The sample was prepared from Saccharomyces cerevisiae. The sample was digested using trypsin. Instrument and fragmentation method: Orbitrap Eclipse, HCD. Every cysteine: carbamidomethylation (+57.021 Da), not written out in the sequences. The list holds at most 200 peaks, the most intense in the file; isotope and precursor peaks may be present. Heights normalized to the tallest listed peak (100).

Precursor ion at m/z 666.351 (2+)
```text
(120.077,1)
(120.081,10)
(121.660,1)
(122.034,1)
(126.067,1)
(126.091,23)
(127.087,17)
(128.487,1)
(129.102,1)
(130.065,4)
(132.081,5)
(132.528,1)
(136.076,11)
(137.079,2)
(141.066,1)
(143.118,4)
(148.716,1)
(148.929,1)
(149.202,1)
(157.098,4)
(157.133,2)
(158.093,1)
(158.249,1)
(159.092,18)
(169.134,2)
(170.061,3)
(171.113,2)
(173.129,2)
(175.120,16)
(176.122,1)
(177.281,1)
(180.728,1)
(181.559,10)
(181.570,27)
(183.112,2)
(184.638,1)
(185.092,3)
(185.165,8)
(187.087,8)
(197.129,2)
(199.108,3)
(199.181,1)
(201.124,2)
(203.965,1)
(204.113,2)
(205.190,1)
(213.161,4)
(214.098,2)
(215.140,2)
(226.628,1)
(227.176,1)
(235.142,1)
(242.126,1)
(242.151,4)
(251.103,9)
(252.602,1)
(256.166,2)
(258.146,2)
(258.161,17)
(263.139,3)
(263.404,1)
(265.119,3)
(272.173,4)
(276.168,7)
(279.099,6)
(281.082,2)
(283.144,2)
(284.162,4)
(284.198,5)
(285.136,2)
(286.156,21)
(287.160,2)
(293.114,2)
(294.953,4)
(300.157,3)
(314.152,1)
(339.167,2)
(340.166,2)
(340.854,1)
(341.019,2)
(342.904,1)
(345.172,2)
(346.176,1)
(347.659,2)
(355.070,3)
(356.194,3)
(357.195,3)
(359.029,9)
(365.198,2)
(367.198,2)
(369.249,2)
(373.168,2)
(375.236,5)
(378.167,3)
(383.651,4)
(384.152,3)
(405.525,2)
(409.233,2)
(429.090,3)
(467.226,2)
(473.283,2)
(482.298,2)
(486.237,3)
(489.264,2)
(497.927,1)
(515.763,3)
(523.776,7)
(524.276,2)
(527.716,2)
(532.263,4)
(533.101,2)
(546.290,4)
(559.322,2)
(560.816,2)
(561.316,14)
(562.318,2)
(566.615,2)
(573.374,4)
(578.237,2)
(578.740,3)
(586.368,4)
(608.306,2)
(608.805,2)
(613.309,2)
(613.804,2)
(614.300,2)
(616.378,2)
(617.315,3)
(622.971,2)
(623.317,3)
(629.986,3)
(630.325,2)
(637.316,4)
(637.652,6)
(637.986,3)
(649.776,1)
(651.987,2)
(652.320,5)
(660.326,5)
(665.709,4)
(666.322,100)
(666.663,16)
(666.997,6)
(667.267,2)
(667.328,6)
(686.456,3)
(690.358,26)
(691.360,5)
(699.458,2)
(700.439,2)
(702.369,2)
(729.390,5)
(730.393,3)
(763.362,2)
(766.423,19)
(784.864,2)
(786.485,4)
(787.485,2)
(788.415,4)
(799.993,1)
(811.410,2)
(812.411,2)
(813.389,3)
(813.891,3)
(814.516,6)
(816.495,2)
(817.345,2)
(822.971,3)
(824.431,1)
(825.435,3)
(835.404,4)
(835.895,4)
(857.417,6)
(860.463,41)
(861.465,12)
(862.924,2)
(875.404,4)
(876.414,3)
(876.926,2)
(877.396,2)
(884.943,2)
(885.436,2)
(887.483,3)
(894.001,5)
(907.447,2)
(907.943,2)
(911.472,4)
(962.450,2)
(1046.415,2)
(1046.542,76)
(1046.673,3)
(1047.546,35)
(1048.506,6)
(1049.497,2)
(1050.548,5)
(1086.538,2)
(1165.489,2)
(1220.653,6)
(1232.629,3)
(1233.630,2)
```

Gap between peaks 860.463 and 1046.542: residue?
A residue mass of 186.079, that of tryptophan (W), matches the observed gap of 186.079.

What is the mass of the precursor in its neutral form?
1330.687 Da = 2 × (m/z − 1.00728).

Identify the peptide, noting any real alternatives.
{"VWWK(ac)EWVTR": 0.99}

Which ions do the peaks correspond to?
y(7) (1046.54); y(6) (860.46); y(7) iso1 (1047.55); y(5) (690.36); imm K(ac)-NH3 (126.09); b(2) (286.16); imm W (159.09); a(2) (258.16); y(1) (175.12); y(4) (561.32); y(6) iso1 (861.47); y(2) (276.17); y(7)²⁺ (523.78); y(5) iso1 (691.36); y(3) (375.24); imm K(ac) (143.12); internal WK(ac)E (486.24); y(8) (1232.63); y(8) iso1 (1233.63); y(8)-NH3²⁺ (608.31); y(7)²⁺ iso1 (524.28); y(8)-NH3²⁺ iso1 (608.81); y(4) iso1 (562.32); b(2) iso1 (287.16); y(1)-NH3 (158.09); y(1) iso1 (176.12)